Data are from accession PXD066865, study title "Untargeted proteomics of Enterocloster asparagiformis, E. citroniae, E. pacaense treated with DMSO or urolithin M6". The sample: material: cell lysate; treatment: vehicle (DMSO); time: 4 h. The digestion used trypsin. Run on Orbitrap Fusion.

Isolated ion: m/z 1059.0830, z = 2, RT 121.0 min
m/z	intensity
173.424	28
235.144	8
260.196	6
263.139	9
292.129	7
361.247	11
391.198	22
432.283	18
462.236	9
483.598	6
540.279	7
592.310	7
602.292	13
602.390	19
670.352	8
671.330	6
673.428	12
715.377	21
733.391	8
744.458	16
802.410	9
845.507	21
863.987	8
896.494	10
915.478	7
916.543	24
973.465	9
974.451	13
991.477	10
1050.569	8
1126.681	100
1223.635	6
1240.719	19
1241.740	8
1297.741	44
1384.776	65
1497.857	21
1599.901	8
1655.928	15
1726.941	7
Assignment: VYQAGTLSGNPIATAAGIATLK
Confidence: 99%
Modifications: none | Error: -0.6 ppm | Share of listed intensity explained: 84% | Cleavages seen: 16 of 21 | Source protein: Glutamate-1-semialdehyde 2,1-aminomutase (hemL, C0D1V0) | Position in protein: 261-282 | Organism: [Clostridium] asparagiforme | Neutral mass: 2116.151 Da
Ion assignments: 260.196 = y2, 361.247 = y3, 432.283 = y4, 602.390 = y6, 673.428 = y7, 744.458 = y8, 845.507 = y9, 916.543 = y10, 1126.681 = y12, 1240.719 = y13, 1297.741 = y14, 1384.776 = y15, 1497.857 = y16, 1655.928 = y18, 1726.941 = y19, 863.987 = y19(2+), 263.139 = b2, 391.198 = b3, 462.236 = b4, 733.391 = b7, 991.477 = b10, 602.292 = b6-18, 715.377 = b7-18, 802.410 = b8-18, 973.465 = b10-18, 974.451 = b10-17, 235.144 = a2, 1050.569 = precursor-17(2+), 292.129 = internal YQ